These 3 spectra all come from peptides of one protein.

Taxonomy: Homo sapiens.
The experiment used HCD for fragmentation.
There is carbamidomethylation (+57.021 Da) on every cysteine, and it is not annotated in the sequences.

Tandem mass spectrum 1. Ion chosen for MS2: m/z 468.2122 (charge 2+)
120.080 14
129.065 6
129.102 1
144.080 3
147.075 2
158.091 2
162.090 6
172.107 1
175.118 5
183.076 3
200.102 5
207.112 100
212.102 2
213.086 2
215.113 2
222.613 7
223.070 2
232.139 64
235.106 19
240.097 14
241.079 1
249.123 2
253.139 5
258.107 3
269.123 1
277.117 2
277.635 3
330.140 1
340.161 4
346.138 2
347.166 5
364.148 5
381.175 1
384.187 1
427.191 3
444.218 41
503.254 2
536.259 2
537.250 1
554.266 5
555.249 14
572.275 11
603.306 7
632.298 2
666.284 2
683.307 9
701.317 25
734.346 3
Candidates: {"SFEQPDGR": "99%"}
Annotated peaks: 207.112 is a2, 232.139 is y2, 444.218 is y4, 701.317 is y6, 235.106 is b2, 240.097 is internal EQ-H2O, 555.249 is y5-NH3, 120.080 is immonium F, 572.275 is y5, 683.307 is y6-H2O, 222.613 is y4^2+, 175.118 is y1, 347.166 is y3, 364.148 is b3, 554.266 is y5-H2O, 258.107 is internal EQ, 427.191 is y4-NH3, 277.635 is y5-H2O^2+, 158.091 is y1-NH3, 346.138 is b3-H2O, 215.113 is y2-NH3, 277.117 is internal FE, 213.086 is internal PD, 249.123 is internal FE-CO, 330.140 is y3-NH3

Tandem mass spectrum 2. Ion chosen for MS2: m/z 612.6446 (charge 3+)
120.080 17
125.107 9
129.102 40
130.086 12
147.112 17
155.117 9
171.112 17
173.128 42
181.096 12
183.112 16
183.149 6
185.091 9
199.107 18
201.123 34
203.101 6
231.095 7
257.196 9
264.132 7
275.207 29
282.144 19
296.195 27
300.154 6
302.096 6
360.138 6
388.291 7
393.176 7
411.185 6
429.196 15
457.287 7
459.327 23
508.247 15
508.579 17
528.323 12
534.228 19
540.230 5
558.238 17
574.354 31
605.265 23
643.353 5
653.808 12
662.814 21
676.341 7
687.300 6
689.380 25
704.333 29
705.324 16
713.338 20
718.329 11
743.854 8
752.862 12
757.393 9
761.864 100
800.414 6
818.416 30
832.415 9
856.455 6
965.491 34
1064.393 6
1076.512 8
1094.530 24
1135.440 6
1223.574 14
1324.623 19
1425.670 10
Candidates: {"LSLPTTEEFEDDAIKK": "99%"}
Annotated peaks: 761.864 is y13^2+, 173.128 is a2, 129.102 is y1-H2O, 201.123 is b2, 965.491 is y8, 574.354 is y5, 818.416 is y7, 704.333 is y12-H2O^2+, 275.207 is y2, 296.195 is b3-H2O, 689.380 is y6, 1094.530 is y9, 459.327 is y4, 662.814 is y11^2+, 713.338 is y12^2+, 282.144 is internal PTT-H2O, 1324.623 is y11, 199.107 is internal PT, 171.112 is internal PT-CO, 558.238 is internal PTTEE, 508.579 is y13^3+ M+1, 120.080 is immonium F, 147.112 is y1, 183.112 is b2-H2O, 508.247 is y13^3+, 429.196 is internal PTTE, 1223.574 is y10, 181.096 is internal PT-H2O, 752.862 is y13-H2O^2+, 653.808 is y11-H2O^2+, 130.086 is y1-NH3, 1425.670 is y12, 257.196 is y2-H2O, 185.091 is internal TT-H2O, 1076.512 is y9-H2O, 388.291 is y3, 231.095 is internal TE, 300.154 is internal PTT, 800.414 is y7-H2O, 203.101 is internal TT, 360.138 is internal TEE, 302.096 is internal DDA

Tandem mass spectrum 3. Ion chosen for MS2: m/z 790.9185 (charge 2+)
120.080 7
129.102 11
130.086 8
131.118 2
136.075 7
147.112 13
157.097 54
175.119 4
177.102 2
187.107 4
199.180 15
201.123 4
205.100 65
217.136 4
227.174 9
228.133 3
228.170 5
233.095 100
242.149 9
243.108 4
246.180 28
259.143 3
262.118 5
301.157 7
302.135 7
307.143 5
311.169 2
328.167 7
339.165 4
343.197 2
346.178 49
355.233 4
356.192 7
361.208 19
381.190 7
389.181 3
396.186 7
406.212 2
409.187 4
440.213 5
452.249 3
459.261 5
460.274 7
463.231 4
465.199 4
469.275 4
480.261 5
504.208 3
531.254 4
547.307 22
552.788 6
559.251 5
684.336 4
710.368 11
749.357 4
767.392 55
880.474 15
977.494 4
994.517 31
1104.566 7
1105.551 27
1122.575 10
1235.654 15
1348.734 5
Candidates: {"TMLLQNLGYSVDVK": "99%"}
Annotated peaks: 233.095 is b2, 205.100 is a2, 767.392 is y7, 346.178 is b3, 994.517 is y9, 246.180 is y2, 1105.551 is y10-NH3, 547.307 is y5, 361.208 is y3, 199.180 is internal LL-CO, 1235.654 is y11, 880.474 is y8, 147.112 is y1, 129.102 is y1-H2O, 710.368 is y6, 1122.575 is y10, 242.149 is internal LQ, 227.174 is internal LL, 130.086 is y1-NH3, 460.274 is y4, 328.167 is b3-H2O, 302.135 is internal SVD, 1104.566 is y10-H2O, 136.075 is immonium Y, 356.192 is internal LQN, 552.788 is y10-H2O^2+, 228.170 is y2-H2O, 1348.734 is y12, 459.261 is b4, 977.494 is y9-NH3, 243.108 is internal QN, 355.233 is internal LLQ, 465.199 is internal YSVD, 684.336 is b6-NH3, 469.275 is internal LLQN, 187.107 is internal SV, 228.133 is internal NL, 343.197 is y3-H2O

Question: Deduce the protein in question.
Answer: Caspase-1 (CASP1, P29466).

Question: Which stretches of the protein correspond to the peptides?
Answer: TMLLQNLGYSVDVK (190-203), LSLPTTEEFEDDAIKK (305-320), SFEQPDGR (376-383).

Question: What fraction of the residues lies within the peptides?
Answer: Of 404 residues, they cover 38 (9%).